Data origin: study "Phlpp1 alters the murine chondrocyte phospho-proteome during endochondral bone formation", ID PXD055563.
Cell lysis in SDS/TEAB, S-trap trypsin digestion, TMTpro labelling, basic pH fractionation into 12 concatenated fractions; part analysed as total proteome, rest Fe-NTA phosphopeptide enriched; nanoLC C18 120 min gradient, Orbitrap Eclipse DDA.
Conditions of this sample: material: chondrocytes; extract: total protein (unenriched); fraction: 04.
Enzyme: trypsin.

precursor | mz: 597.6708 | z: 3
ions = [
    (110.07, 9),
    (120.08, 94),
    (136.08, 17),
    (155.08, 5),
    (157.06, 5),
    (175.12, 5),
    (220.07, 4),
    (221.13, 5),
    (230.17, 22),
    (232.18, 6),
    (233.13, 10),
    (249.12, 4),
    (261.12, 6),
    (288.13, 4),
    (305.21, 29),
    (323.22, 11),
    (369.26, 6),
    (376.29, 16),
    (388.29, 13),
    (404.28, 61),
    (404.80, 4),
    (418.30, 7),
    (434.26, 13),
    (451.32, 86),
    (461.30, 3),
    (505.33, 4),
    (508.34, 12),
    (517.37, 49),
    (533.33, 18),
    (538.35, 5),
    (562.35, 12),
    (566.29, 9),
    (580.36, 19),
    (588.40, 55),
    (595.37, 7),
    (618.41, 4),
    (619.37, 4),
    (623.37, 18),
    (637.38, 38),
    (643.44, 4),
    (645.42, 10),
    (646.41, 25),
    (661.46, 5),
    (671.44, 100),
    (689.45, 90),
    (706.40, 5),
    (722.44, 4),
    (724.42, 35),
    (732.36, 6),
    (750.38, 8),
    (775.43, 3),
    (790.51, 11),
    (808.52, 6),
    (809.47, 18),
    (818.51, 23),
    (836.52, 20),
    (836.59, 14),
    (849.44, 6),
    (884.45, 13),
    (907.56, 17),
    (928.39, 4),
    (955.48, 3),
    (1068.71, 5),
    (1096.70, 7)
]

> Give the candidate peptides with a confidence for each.
[+304.2071]-VIATFAC[+57.0215]SGEK[+304.2071]
Conf.: secure

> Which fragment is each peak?
451.32 y1, 580.36 y2, 637.38 y3, 724.42 y4, 884.45 y5, 955.48 y6, 404.28 b1, 517.37 b2, 588.40 b3, 689.45 b4, 836.52 b5, 907.56 b6, 562.35 y2-H2O, 619.37 y3-H2O, 706.40 y4-H2O, 671.44 b4-H2O, 818.51 b5-H2O, 376.29 a1, 661.46 a4, 808.52 a5, 221.13 internal TF-CO, 249.12 internal TF, 120.08 imm. F, 305.21 whole tag

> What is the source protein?
4-trimethylaminobutyraldehyde dehydrogenase (Aldh9a1, Q9JLJ2), residues 39 to 49.

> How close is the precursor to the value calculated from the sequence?
The expected m/z is 597.6704, making the error +0.7 ppm.

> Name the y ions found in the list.
y1, y2, y3, y4, y5 and y6.